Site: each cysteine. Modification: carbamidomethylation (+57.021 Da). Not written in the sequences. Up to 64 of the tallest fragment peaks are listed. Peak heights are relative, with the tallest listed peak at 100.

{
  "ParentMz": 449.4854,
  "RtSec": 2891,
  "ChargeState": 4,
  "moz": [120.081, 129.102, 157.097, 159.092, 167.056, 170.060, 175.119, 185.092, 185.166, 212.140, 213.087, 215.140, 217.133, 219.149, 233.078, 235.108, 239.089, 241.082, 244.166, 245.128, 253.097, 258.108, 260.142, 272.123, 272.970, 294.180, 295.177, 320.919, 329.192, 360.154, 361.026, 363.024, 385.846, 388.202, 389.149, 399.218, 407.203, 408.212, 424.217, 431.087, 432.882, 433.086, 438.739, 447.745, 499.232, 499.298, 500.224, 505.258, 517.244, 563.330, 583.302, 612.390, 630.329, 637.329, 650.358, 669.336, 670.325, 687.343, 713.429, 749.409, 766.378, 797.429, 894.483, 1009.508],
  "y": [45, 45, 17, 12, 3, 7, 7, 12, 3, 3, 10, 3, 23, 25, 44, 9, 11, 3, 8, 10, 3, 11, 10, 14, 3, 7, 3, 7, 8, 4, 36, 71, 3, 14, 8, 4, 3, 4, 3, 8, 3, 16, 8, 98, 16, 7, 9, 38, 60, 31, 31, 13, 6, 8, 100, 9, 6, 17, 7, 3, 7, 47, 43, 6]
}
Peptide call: KMQELGVDPFSYRPK
Assignment confidence: confident, 99%
Alternative assignments: nothing close
Formula: C81H127N21O23S
Error: -0.5 ppm
Intensity explained: 68%
Backbone bonds with an ion: 11 of 14
From protein: Myogenic factor 6 (MYF6, P23409)
Organism: Homo sapiens
Stretches of unproven order: K1-M2, Y12-R13, P14-K15
Assigned peaks: immonium F 120.081, y1-18 129.102, internal GV 157.097, internal DP-28 185.092, internal DP 213.087, internal PF-28 217.133, internal FS 235.108, y2 244.166, internal PF 245.128, internal QE 258.108, b2 260.142, internal GVD 272.123, internal DPF 360.154, b3 388.202, internal MQE 389.149, y6^2+ 399.218, internal SYR 407.203, y7-18^2+ 438.739, y7^2+ 447.745, b4-18 499.232, y8^2+ 505.258, b4 517.244, y4 563.330, y10^2+ 583.302, b5 630.329, y5 650.358, b6-18 669.336, b6-17 670.325, b6 687.343, y6 797.429, y7 894.483, y8 1009.508

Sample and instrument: The sample was taken from Homo sapiens. The peptide ions were fragmented by HCD.